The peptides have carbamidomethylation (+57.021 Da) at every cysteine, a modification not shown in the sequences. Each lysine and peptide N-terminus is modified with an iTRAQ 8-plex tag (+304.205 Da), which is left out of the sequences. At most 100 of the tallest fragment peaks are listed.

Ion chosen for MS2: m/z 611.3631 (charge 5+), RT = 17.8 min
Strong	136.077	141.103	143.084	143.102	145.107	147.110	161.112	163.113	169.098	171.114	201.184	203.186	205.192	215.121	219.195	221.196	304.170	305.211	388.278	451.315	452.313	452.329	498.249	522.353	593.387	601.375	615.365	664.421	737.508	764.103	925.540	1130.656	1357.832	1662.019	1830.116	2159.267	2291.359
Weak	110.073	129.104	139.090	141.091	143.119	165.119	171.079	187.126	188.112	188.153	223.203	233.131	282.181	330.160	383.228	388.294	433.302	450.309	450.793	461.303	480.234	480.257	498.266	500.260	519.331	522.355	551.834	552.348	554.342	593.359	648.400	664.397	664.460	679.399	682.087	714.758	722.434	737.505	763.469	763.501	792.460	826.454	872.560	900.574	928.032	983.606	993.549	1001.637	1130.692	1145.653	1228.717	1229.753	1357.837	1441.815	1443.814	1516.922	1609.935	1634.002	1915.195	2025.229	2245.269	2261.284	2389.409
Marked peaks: 136.077 is immonium Y; 282.181 is internal PAL; 305.211 is intact tag; 383.228 is internal PALT; 433.302 is y(1)-H2O; 450.793 is b(2)(2+); 451.315 is y(1); 498.249 is internal PALTN(+0.98); 522.355 is y(2); 593.387 is y(3); 615.365 is b(5)(2+); 648.400 is b(9)(3+); 664.421 is y(4); 682.087 is b(10)(3+); 737.508 is b(1); 763.501 is y(5); 764.103 is b(12)(3+); 872.560 is a(2); 900.574 is b(2); 983.606 is b(3)-H2O; 1001.637 is b(3); 1130.656 is b(4); 1145.653 is b(12)(2+); 1229.753 is b(5); 1662.019 is b(6); 1830.116 is b(8); 2159.267 is b(11); 2389.409 is b(13)
Peptide: KYTEVKPALTN(+0.98)MVAAAK
Est. probability: 70%
Other candidates: KYTEVKPALTNMVAAAK via the M+1 peak [25%]
A deamidated peptide is hard to tell from a heavier isotope of the unmodified one.
Neutral mass: 3051.779 Da

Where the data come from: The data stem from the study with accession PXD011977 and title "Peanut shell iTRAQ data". The sample was prepared from Arachis hypogaea. Proteins were proteolysed with trypsin. Instrument for these spectra: TripleTOF 5600.